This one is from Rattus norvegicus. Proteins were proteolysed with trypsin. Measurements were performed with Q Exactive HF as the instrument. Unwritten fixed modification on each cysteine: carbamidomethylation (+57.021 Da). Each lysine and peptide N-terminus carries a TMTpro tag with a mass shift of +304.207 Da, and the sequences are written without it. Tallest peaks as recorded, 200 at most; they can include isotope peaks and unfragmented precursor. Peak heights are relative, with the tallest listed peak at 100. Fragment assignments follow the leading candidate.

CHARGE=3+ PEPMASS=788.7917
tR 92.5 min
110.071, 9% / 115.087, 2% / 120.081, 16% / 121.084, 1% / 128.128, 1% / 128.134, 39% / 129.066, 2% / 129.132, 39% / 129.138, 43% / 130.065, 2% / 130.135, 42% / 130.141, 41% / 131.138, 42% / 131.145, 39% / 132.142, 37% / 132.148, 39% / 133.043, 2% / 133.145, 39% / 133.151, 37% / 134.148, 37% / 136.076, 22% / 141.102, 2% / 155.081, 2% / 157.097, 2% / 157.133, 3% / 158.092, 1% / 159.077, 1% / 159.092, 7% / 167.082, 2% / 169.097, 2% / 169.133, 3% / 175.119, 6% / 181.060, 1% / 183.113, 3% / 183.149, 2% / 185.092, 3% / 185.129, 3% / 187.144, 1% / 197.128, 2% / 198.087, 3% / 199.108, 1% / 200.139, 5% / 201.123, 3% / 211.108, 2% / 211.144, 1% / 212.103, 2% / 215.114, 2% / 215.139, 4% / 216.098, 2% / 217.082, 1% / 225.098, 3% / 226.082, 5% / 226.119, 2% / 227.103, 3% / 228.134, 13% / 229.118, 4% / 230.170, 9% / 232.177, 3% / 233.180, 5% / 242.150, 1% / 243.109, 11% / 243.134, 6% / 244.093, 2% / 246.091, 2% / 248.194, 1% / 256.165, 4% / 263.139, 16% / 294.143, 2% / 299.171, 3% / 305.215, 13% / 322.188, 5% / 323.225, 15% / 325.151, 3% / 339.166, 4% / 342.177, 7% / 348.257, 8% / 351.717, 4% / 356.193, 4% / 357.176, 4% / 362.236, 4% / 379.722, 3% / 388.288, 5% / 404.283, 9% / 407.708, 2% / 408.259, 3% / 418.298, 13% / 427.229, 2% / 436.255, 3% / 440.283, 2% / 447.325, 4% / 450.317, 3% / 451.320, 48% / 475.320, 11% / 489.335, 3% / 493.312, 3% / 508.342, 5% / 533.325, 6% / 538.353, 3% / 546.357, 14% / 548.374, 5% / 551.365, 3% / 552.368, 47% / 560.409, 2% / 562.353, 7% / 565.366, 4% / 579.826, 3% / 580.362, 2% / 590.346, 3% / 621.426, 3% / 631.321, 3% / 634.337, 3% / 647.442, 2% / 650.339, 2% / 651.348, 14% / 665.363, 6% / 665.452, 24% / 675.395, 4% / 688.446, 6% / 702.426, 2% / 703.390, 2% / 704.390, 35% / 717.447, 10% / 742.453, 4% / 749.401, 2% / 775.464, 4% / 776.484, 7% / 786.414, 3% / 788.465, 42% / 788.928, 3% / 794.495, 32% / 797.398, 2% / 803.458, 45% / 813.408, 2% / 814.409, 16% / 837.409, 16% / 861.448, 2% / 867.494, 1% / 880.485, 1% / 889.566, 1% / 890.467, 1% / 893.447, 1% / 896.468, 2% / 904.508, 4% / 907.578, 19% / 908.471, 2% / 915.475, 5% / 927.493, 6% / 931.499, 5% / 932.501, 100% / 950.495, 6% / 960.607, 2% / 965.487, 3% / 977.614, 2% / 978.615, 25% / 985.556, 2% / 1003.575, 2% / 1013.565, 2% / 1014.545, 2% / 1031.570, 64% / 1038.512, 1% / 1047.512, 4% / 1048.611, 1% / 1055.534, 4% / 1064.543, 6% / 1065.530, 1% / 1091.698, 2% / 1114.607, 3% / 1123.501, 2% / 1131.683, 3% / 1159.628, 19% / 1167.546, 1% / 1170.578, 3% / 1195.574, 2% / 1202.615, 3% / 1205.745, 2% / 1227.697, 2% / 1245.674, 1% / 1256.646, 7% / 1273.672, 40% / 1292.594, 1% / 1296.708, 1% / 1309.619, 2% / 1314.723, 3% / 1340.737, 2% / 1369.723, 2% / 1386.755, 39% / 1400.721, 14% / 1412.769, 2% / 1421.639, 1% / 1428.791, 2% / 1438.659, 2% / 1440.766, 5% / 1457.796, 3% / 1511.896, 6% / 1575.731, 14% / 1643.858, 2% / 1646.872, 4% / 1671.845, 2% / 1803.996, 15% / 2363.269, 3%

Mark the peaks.
tag reporter at 128.13, tag reporter at 128.13, tag reporter at 129.13, tag reporter at 129.14, tag reporter at 130.14, tag reporter at 130.14, tag reporter at 131.14, tag reporter at 131.15, tag reporter at 132.14, tag reporter at 132.15, tag reporter at 133.15, tag reporter at 133.15, tag reporter at 134.15, internal IA-CO at 157.13, internal IA at 185.13, internal LT-CO at 187.14, internal LT-H2O at 197.13, internal VQ-CO at 200.14, internal VE-CO at 201.12, internal VE-H2O at 211.11, internal QN-CO at 215.11, internal LT at 215.14, internal VQ at 228.13, internal VE at 229.12, internal QN at 243.11, internal IE at 243.13, internal NIA at 299.17, cleaved tag at 305.22, internal EVQ-H2O at 339.17, internal VQN at 342.18, internal QNI at 356.19, internal EVQ at 357.18, b_1 at 418.30, internal QNIA at 427.23, y_1 at 451.32, b_2 at 533.33, y_7^2+ at 546.36, y_2 at 552.37, a_3 at 562.35, b_3 at 590.35, y_3-H2O at 647.44, y_3 at 665.45, b_4 at 704.39, a_5 at 775.46, y_4-H2O at 776.48, y_4 at 794.50, b_5 at 803.46, y_5-H2O at 889.57, a_6 at 904.51, y_5 at 907.58, b_6-NH3 at 915.48, b_6 at 932.50, y_6-H2O at 960.61, y_6 at 978.62, a_7 at 1003.58, b_7-H2O at 1013.57, b_7-NH3 at 1014.55, b_7 at 1031.57, y_7 at 1091.70, b_8 at 1159.63, y_8 at 1205.75, a_9 at 1245.67, b_9-NH3 at 1256.65, b_9 at 1273.67, b_10-NH3 at 1369.72, b_10 at 1386.76, b_11-NH3 at 1440.77, b_11 at 1457.80

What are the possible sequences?
LDGNVEVQNIAIELTK (0.99)

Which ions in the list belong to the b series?
b1, b2, b3, b4, b5, b6, b7, b8, b9, b10 and b11.

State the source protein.
Vacuolar protein sorting 13 homolog C (Vps13c, A0A8I5ZMR7), residues 297 to 312.

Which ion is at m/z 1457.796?
The peak at m/z 1457.796 comes from b_11, that is, the first 11 residues (LDGNVEVQNIA), charge 1+.

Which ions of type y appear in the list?
y1, y2, y3, y4, y5, y6, y7 and y8.